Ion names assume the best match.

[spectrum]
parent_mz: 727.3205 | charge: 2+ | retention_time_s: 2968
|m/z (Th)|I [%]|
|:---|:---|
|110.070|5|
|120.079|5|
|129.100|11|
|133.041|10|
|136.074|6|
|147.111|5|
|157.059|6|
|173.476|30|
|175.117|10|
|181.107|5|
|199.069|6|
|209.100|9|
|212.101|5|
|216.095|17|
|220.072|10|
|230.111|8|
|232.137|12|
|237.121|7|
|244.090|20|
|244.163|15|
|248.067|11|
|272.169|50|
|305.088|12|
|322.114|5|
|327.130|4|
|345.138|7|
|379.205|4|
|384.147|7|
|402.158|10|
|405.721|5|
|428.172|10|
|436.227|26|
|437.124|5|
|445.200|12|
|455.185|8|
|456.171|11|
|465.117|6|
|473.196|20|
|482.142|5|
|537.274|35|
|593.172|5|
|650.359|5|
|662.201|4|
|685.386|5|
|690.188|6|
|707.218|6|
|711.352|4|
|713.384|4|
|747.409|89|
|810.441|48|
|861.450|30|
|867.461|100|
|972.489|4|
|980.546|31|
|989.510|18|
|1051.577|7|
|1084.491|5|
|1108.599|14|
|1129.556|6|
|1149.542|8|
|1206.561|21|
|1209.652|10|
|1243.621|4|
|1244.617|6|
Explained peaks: 175.117 [y1 +R] | 232.137 [y2 +G] | 379.205 [y3 +F] | 436.227 [y4 +G] | 537.274 [y5 +T] | 650.359 [y6 +I] | 747.409 [y7 +P] | 861.450 [y8 +N] | 989.510 [y9 +Q] | 1149.542 [y10 +C(+57.02)] | 1206.561 [y11 +G] | 248.067 [b2 +C(+57.02)S] | 305.088 [b3 +G] | 465.117 [b4 +C(+57.02)] | 593.172 [b5 +Q] | 707.218 [b6 +N] | 972.489 [y9-NH3] | 690.188 [b6-NH3] | 133.041 [a1] | 220.072 [a2] | 437.124 [a4] | 120.079 [immonium F]
Sequences that fit: {"C(+57.02)SGC(+57.02)QNPITGFGR": "very strong"}
PTMs: carbamidomethylation on C1 and carbamidomethylation on C4 | Intensity explained: 38% | Cleavages seen: 11 of 12 | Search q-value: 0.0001 | Species: Labeo rohita | Measured neutral mass: 1452.626 Da

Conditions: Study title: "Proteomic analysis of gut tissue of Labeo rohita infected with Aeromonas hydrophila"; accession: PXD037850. The sample was taken from Labeo rohita. Sample details: material: intestine tissue; treatment: vehicle (PBS injection); time: 48 hours post infection. Protein digestion was performed with trypsin. Mass spectrometer: Orbitrap Fusion. Fragmentation method: HCD.